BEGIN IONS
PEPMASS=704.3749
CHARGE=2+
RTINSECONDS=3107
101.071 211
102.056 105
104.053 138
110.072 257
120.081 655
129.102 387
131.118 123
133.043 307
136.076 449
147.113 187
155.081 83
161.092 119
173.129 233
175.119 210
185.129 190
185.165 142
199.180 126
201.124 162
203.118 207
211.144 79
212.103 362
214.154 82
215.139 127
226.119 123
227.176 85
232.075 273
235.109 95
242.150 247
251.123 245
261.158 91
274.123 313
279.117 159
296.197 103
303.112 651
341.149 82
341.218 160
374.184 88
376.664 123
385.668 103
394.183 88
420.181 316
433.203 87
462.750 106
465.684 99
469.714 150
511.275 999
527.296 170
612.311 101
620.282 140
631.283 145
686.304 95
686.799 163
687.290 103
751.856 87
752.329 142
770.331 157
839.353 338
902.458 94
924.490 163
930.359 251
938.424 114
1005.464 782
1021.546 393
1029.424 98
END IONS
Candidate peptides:
* LC(+57.02)LPPQTAPPGTR [probable]
Calculated mass: 1406.7340 Da | Cleavages seen: 5 of 12 | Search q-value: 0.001 | Protein: Methionyl-tRNA synthetase (GL50803_004606, A8BAA4) | Protein's organism: Giardia intestinalis | Order not fixed by the main ion series: L1-C2, P5-A8, P9-T12
Peaks accounted for: y1 = 175.119 | y5 = 527.296 | y9 = 924.490 | y9++ = 462.750 | y10 = 1021.546 | y10++ = 511.275 | b2 = 274.123 | immonium Q = 101.071 | immonium C(cam) = 133.043

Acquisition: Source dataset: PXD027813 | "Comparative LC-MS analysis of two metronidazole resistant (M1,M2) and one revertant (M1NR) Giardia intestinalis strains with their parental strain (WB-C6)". organism=Giardia lamblia ATCC 50803. The sample: material: trophozoite cells; medium: TYI-S-33; strain: WB-C6; genotype: parental, metronidazole sensitive. Proteolytic enzyme: trypsin. MS instrument: Q Exactive Plus | fragmentation: HCD.